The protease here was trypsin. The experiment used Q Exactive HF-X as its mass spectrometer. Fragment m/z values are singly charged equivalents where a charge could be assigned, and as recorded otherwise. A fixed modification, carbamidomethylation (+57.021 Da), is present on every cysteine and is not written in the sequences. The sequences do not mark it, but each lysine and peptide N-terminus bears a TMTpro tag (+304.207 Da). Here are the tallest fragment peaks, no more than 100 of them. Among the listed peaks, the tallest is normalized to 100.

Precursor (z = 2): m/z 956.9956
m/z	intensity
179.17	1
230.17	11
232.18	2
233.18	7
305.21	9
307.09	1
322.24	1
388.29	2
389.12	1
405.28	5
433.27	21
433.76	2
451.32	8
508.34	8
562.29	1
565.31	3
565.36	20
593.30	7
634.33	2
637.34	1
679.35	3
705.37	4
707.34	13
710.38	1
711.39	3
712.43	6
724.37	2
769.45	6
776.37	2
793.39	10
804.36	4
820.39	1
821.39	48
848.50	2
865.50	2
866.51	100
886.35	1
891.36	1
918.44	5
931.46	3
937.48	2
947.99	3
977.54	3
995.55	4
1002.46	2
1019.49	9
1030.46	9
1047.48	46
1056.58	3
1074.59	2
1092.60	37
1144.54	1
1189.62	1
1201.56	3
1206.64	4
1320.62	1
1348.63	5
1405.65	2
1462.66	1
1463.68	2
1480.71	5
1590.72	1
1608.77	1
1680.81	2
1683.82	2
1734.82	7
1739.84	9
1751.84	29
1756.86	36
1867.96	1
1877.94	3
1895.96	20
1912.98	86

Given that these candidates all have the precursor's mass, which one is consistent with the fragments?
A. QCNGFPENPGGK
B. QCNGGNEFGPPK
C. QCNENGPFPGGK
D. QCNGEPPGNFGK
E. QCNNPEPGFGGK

Chosen: E (QCNNPEPGFGGK). Matched b and y ion counts: 11 for A, 9 for B, 11 for C, 11 for D and 22 for E.

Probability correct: 0.99
Marked peaks:
y1	451.32
y2	508.34
y3	565.36
y4	712.43
y5	769.45
y6	866.51
y6^2	433.76
y7	995.55
y8	1092.60
y9	1206.64
y11	1480.71
b1	433.27
b2	593.30
b3	707.34
b4	821.39
b5	918.44
b6	1047.48
b7	1144.54
b8	1201.56
b9	1348.63
b10	1405.65
b11	1462.66
y7-18	977.54
y8-18	1074.59
y9-17	1189.62
y11-17	1463.68
b4-17	804.36
b6-17	1030.46
a1	405.28
a2	565.31
a3	679.35
a4	793.39
a6	1019.49
parent-18^2	947.99
parent	1912.98
internal-CNN	389.12
tag ion	305.21